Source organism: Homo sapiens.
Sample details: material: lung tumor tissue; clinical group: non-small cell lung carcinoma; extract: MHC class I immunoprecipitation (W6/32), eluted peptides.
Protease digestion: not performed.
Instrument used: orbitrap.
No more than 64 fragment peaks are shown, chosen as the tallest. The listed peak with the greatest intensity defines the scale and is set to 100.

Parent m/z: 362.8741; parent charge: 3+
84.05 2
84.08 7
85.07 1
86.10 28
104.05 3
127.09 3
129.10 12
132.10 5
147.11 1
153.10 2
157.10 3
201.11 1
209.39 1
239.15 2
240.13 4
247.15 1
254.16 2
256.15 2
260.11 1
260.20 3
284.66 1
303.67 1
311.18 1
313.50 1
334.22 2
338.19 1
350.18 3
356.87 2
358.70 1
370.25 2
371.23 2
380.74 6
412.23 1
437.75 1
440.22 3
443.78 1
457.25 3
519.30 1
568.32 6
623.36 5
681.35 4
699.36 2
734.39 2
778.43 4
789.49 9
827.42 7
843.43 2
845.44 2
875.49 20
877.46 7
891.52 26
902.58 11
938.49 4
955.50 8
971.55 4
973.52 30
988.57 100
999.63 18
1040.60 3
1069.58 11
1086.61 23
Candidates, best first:
1) GPREKMQKL (almost certain, 99%)
Modified residues: none | Elemental formula: C46H83N15O13S | Precursor error: -1.0 ppm | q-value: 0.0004 | Source protein: Sorting nexin-5 (SNX5, Q9Y5X3) | Location: 101-109 | Organism: Homo sapiens | Order not shown by the fragments: G1-R3
Ions assigned:
- 86.10: immonium L/I
- 1086.61: precursor
- 84.08: immonium K-NH3
- 827.42: b7
- 568.32: b5
- 132.10: y1
- 681.35: b6-H2O
- 938.49: b8-NH3
- 104.05: immonium M
- 440.22: b4
- 127.09: a2
- 260.20: y2
- 350.18: b6++
- 371.23: y3-NH3
- 699.36: b6
- 356.87: precursor-H2O+++
- 84.05: immonium E-H2O
- 370.25: y3-H2O
- 412.23: a4
- 519.30: y4
- 311.18: b3
- 284.66: b5++